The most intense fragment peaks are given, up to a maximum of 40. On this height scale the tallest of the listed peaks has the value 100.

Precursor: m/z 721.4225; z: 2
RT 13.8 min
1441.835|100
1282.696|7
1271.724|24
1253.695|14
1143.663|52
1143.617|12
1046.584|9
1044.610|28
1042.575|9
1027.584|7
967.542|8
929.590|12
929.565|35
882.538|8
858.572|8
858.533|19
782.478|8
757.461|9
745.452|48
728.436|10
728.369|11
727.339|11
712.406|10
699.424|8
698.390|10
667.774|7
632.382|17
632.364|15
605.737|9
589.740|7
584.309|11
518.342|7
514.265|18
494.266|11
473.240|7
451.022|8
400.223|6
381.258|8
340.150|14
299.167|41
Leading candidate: [Carbamidomethyl]-LQVDALIDTIKR
How sure: 80%
Close rivals: anything else (prob. 20%)
Measured neutral mass: 1440.830 Da
Fragment assignments:
  632.364 y5
  745.452 y6
  858.533 y7
  929.590 y8
  1044.610 y9
  1143.663 y10
  1271.724 y11
  299.167 b2
  584.309 b5
  728.436 y6-17
  1027.584 y9-17
  1253.695 y11-18
  712.406 parent-18^2+
  1441.835 parent

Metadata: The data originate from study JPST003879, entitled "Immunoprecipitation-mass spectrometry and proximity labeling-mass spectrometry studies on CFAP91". The sample originates from Mus musculus. The study asks which proteins interact with or lie close to the radial spoke 3 protein CFAP91 in mouse testis and sperm. Testis lysates from wild-type mice and from Cfap91 knockout mice rescued with a CFAP91-BioID2-3xFLAG transgene were immunoprecipitated with anti-FLAG. Sperm from the same genotypes were biotin-labelled and streptavidin pull-downs were analysed by LC-MS/MS. Sample conditions: method: nanoLC-MS/MS, timsTOF Pro. The protease here was trypsin.